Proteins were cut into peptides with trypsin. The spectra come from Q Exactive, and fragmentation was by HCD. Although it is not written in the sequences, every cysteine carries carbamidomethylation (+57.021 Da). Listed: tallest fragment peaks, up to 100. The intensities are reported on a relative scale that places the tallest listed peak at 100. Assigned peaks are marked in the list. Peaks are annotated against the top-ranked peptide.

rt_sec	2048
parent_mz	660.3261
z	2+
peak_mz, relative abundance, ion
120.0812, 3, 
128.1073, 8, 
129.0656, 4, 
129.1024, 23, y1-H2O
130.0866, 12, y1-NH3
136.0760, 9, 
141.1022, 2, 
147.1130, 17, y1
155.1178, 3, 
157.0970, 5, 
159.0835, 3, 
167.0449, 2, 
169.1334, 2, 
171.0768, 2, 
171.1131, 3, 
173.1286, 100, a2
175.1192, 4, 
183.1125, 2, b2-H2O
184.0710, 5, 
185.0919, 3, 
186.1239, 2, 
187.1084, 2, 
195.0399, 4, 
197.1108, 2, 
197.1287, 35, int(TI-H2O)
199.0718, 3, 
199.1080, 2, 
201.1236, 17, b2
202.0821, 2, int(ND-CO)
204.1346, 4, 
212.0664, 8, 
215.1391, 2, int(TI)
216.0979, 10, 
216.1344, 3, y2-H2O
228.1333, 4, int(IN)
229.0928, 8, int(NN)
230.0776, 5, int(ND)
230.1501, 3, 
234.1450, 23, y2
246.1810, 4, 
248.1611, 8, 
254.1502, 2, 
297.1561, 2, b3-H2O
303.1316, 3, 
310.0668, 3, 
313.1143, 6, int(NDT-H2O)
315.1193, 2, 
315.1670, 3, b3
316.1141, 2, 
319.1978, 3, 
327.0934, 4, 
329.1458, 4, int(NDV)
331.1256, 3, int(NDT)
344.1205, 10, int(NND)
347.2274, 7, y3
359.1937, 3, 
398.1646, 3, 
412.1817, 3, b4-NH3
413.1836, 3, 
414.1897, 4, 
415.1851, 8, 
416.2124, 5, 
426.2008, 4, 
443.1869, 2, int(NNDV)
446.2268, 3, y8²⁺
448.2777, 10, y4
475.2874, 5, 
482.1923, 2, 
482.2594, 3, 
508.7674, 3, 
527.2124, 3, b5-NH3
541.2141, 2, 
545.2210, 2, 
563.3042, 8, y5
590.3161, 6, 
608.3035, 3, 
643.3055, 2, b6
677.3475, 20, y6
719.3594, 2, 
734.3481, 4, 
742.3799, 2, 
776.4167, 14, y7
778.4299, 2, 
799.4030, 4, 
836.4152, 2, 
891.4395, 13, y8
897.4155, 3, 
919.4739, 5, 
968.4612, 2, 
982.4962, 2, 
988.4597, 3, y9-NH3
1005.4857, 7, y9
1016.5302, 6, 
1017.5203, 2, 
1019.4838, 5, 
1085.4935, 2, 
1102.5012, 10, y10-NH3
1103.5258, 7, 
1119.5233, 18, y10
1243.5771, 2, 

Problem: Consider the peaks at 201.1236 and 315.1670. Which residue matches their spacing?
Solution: The match is asparagine (N): gap 114.0434, residue mass 114.0429.

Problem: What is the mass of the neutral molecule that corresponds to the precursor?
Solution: Taking the proton mass 1.00728 off the m/z and then multiplying by 2 gives 1318.638 Da.

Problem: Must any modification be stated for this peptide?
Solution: No modifications to list.

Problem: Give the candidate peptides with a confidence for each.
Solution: SINNDVNDTISK
ID confidence: 99%

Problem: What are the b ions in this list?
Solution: b2, b3 and b6.

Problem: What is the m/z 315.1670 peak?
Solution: The peak at m/z 315.1670 comes from b3, that is, the first 3 residues (SIN), charge 1+.